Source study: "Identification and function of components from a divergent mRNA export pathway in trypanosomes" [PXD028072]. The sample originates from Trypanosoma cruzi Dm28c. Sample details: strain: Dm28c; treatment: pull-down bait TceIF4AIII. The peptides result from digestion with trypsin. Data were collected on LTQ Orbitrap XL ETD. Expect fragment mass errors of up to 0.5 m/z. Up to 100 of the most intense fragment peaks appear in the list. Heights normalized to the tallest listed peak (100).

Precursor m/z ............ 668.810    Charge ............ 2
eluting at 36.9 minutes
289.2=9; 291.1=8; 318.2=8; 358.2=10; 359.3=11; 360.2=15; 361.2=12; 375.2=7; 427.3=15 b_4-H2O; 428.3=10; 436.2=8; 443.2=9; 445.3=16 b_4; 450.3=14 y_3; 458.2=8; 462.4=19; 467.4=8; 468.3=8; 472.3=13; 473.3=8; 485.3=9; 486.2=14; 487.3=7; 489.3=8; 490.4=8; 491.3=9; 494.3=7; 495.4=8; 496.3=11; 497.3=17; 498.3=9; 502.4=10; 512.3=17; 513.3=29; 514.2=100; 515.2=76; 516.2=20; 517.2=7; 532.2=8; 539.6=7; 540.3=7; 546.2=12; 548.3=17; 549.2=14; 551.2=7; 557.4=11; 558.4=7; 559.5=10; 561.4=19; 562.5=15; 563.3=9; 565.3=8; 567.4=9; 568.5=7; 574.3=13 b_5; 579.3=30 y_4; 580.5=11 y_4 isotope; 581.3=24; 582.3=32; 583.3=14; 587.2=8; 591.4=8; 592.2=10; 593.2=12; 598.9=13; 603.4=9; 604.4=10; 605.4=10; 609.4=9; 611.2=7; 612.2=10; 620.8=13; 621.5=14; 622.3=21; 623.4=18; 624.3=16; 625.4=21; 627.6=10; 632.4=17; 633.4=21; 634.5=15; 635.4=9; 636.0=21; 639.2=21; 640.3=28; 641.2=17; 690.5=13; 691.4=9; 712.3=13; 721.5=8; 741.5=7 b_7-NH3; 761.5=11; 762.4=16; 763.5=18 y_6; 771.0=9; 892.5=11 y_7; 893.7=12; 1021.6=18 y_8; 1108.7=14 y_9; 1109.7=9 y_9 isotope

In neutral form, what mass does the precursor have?
Applying (m/z − 1.00728) × 2 yields 1335.605 Da.

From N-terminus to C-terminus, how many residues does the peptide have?
The peptide has 11 residues.

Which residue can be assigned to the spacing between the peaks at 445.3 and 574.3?
The residue mass of glutamate (E) is 129.0, which matches the gap of 129.0.

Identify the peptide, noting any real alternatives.
1. NNSEEIAEQFR [confident]

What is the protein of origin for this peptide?
Putative glutamine hydrolysing (Not ammonia-dependent) carbomoyl phosphate synthase,putative (TCDM_06188, V5BH92), residues 578 to 588.